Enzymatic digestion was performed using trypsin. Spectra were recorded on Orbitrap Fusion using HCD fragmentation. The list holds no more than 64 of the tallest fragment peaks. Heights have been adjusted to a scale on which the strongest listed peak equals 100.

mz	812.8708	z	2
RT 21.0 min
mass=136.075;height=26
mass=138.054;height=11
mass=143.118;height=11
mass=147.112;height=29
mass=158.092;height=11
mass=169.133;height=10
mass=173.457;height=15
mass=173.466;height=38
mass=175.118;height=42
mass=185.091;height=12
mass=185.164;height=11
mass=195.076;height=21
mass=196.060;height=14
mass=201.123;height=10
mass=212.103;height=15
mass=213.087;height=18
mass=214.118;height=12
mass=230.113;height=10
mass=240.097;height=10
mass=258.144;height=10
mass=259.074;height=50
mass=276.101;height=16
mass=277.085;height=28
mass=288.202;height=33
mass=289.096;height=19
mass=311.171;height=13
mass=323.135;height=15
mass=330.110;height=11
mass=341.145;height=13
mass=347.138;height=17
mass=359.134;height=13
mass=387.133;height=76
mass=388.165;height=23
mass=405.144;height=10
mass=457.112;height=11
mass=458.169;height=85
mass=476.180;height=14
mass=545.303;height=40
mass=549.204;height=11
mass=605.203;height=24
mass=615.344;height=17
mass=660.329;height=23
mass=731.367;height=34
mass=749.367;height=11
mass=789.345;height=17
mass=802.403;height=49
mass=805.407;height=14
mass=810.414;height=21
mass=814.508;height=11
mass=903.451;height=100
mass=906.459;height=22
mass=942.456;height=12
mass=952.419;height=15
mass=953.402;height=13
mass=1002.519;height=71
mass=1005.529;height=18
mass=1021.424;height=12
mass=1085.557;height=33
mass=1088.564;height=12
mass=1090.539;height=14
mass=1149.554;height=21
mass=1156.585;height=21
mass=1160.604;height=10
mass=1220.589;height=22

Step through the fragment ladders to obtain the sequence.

With m/z 812.8708 and charge 2+, the precursor has a neutral mass of 1623.727 Da.

y ions, from the C-terminus, starting at water plus a proton (19.018):
y1 175.118: +156.100 = R
y2 288.202: +113.084 = L/I
y4 545.303: +257.101 = tentatively A + W, or C(+57.02) + P, or E + Q, order unknown
y5 660.329: +115.026 = D
y6 731.367: +71.038 = A
y7 802.403: +71.036 = A
y8 903.451: +101.048 = T
y9 1002.519: +99.068 = V
y10 1149.554: +147.035 = M(+15.99)
y11 1220.589: +71.035 = A
Mass difference, last y ion to MH+: 404.15 = a gap that this step does not resolve

b series read N-terminus first; origin at a proton (1.007):
b2 277.085: +276.078 = tentatively E + M(+15.99), order unknown
b3 405.144: +128.059 = Q
b4 476.180: +71.036 = A

Sequence with mass gaps: [276.078 Da]QAM(ox)VTAAD[257.101 Da]LR. L is written for L/I.

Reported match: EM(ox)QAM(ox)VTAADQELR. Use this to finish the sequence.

The gap of 276.078 is EM(ox), calculated 276.078.
The gap of 257.101 is QE, calculated 257.101.
Whole peptide: calculated 1623.723 Da, measured 1623.727.

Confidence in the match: very strong
Fragment matches:
- y1-NH3, 158.092
- y1, 175.118
- internal VT, 201.123
- b2-CH4SO, 213.087
- b2-H2O, 259.074
- internal M(ox)Q, 276.101
- b2, 277.085
- y2, 288.202
- b3-CH4SO, 341.145
- internal M(ox)QA, 347.138
- b3-H2O, 387.133
- b3, 405.144
- b4-H2O, 458.169
- b4, 476.180
- y4, 545.303
- b5-H2O, 605.203
- y5, 660.329
- y6, 731.367
- y7, 802.403
- y8, 903.451
- y9, 1002.519
- y10-CH4SO, 1085.557
- y10, 1149.554
- y11, 1220.589